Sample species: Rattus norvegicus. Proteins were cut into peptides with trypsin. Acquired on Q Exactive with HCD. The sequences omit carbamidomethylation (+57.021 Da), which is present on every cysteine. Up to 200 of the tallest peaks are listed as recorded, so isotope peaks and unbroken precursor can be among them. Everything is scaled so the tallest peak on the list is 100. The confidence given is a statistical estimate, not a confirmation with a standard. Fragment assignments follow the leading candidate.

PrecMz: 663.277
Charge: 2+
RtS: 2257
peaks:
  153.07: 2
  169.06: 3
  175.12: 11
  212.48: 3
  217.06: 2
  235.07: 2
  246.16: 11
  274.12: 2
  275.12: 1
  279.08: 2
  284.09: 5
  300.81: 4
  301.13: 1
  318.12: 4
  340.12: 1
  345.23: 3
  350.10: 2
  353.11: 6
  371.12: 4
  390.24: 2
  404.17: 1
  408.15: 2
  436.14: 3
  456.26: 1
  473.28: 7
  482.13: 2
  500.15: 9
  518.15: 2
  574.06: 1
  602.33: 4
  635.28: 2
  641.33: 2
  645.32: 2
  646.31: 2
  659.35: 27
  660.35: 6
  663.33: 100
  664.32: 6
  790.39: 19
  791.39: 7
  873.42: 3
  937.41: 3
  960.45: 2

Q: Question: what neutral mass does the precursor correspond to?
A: The expression (m/z − 1.00728) × 2 evaluates to 1324.539 Da.

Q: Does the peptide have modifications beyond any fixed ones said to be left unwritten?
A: Yes, oxidation on M5.

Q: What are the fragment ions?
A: 175.12 (y1) | 246.16 (y2) | 345.23 (y3) | 473.28 (y4) | 602.33 (y5) | 659.35 (y6) | 790.39 (y7) | 937.41 (y8) | 456.26 (y4-NH3) | 641.33 (y6-H2O) | 873.42 (y8-CH4SO) | 169.06 (b2-H2O) | 284.09 (b3-H2O) | 371.12 (b4-H2O) | 518.15 (b5-H2O) | 279.08 (internal-M[+15.9949]M) | 660.35 (y6 isotope) | 791.39 (y7 isotope)

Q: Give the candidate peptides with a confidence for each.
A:
1. EGDSM[+15.9949]MGEQVAR, 0.99

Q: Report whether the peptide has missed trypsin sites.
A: Missed sites: 0.

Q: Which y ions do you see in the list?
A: y1, y2, y3, y4, y5, y6, y7 and y8.

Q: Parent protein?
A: Prostaglandin reductase 1 (Ptgr1, P97584), residues 59 to 70.